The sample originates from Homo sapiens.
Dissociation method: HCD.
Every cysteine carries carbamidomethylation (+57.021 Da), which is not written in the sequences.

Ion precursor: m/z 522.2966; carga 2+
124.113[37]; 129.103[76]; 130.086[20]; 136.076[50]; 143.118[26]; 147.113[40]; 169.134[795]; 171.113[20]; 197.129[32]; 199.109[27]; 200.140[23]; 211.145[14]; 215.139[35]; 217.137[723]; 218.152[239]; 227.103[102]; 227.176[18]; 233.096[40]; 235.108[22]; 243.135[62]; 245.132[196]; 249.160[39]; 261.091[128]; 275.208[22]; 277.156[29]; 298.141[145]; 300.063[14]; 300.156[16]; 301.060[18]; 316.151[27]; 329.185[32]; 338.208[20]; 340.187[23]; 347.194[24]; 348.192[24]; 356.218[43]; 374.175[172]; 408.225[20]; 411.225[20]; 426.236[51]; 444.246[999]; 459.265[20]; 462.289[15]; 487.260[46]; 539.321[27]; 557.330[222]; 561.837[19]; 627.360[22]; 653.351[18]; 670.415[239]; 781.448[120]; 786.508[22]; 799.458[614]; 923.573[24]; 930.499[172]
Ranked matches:
  LMELLPEAK (99%)
Molecular formula: C47H82N10O14S
Precursor mass error: +5.1 ppm
Protein: ADP-ribosylhydrolase ARH1 (ADPRH, P54922)
Residues: 195-203
Residues whose order the peaks leave open: none
Annotation:
- y1-H2O, 129.103
- y1-NH3, 130.086
- y1, 147.113
- int. PE-CO, 199.109
- y2-H2O, 200.140
- int. LP, 211.145
- int. EL-CO, 215.139
- a2, 217.137
- y2, 218.152
- int. PE, 227.103
- int. LL, 227.176
- int. ME-CO, 233.096
- int. EL, 243.135
- b2, 245.132
- int. ME, 261.091
- int. PEA, 298.141
- y3-H2O, 329.185
- int. ELL-H2O, 338.208
- int. LPE, 340.187
- y3, 347.194
- int. ELL, 356.218
- b3, 374.175
- int. LPEA, 411.225
- y4-H2O, 426.236
- y4, 444.246
- a4, 459.265
- b4, 487.260
- y5-H2O, 539.321
- y5, 557.330
- y6, 670.415
- y7-H2O, 781.448
- y7, 799.458
- y8, 930.499